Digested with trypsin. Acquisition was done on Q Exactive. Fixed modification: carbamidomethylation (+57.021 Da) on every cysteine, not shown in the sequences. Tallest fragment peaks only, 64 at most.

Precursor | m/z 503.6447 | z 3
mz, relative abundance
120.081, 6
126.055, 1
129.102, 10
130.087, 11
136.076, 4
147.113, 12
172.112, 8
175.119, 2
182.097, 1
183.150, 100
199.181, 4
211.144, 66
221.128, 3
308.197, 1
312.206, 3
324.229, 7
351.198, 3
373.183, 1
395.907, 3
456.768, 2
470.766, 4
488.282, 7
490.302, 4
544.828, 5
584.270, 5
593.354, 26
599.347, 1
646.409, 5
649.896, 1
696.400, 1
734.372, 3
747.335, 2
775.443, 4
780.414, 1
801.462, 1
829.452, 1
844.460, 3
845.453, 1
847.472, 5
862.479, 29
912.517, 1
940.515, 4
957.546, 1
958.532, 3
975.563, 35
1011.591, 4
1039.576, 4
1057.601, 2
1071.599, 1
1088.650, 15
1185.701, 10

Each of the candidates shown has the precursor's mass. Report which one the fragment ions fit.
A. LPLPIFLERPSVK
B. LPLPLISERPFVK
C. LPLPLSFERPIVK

It's B: LPLPLISERPFVK. Per candidate, the matched b and y ions number 10 for A, 14 for B and 10 for C.

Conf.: 99%
Interpreted peaks: immonium F (120.08), y1-H2O (129.10), y1-NH3 (130.09), y1 (147.11), a2 (183.15), b2 (211.14), int PLP (308.20), b3 (324.23), int SER (373.18), y10(3+) (395.91), y8(2+) (488.28), y4 (490.30), y9(2+) (544.83), y10(2+) (593.35), y5 (646.41), y11(2+) (649.90), int PLISER (696.40), y6 (775.44), y7-NH3 (845.45), y7 (862.48), y8-H2O (957.55), y8-NH3 (958.53), y8 (975.56), y9 (1088.65), y10 (1185.70)